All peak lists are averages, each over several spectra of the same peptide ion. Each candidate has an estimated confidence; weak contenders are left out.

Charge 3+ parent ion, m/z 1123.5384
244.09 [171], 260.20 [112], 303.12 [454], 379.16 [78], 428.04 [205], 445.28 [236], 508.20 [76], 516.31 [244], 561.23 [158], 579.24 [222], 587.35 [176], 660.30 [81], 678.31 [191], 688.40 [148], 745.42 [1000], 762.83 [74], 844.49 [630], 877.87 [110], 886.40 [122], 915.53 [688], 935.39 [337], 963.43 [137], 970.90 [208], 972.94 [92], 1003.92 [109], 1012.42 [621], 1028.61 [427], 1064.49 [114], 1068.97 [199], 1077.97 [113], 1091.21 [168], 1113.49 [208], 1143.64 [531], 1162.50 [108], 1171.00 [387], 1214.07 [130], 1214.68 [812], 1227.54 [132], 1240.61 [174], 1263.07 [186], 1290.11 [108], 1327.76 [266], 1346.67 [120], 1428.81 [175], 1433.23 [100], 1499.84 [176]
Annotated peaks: 260.20 (y2), 445.28 (y4), 516.31 (y5), 587.35 (y6), 688.40 (y7), 745.42 (y8), 844.49 (y9), 915.53 (y10), 1028.61 (y11), 1143.64 (y12), 1214.68 (y13), 1327.76 (y14), 1428.81 (y15), 1499.84 (y16), 244.09 (b3), 508.20 (b5), 579.24 (b6), 678.31 (b7), 762.83 (b14++), 877.87 (b16++), 935.39 (b17++), 970.90 (b18++), 1077.97 (b20++), 1113.49 (b21++), 1171.00 (b22++), 1227.54 (b23++), 1263.07 (b24++), 561.23 (b6-H2O), 660.30 (b7-H2O), 1240.61 (b12-H3PO4), 886.40 (b17-H3PO4++), 1012.42 (b19-H2O++), 1068.97 (b20-H2O++), 1162.50 (b22-NH3++), 1214.07 (b24-H3PO4++)
Sequence: DAGYTAVISHRS(+79.97)GETEDATIADLAVGTAAGQIK (confidence 40%); DAGYTAVIS(+79.97)HRSGETEDATIADLAVGTAAGQIK (confidence 40%); DAGYTAVISHRSGET(+79.97)EDATIADLAVGTAAGQIK (confidence 15%)
The doubt is over which residue is modified.
Protein match: Enolase (eno, P0A6P9)

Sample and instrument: The sample originates from Escherichia coli. Precursors were fragmented using HCD.